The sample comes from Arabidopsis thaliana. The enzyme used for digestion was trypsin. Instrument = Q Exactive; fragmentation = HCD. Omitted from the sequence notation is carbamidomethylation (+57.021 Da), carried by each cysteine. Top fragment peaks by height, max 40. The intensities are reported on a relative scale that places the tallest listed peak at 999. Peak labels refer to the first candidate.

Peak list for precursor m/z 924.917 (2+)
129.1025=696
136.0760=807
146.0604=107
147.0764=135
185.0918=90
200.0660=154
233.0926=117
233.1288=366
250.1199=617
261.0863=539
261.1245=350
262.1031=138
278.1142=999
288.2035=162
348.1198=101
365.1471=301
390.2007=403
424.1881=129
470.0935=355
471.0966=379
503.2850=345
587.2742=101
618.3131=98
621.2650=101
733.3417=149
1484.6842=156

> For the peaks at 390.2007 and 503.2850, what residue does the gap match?
Spacing 113.0843 -> leucine or isoleucine (L/I), residue mass 113.0841.

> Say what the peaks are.
136.08 is immonium Y, 147.08 is y1+, 185.09 is int. SP, 233.13 is int. PY-CO, 250.12 is a2+, 261.09 is b2-NH3+, 261.12 is int. PY, 262.10 is y2+, 278.11 is b2+, 348.12 is b3-NH3+, 365.15 is b3+, 390.20 is y3+, 424.19 is int. PYY, 503.29 is y4+, 618.31 is y5+, 733.34 is y6+, 1484.68 is y12+

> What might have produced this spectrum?
- NYSPYYNTIDDLKDQ, high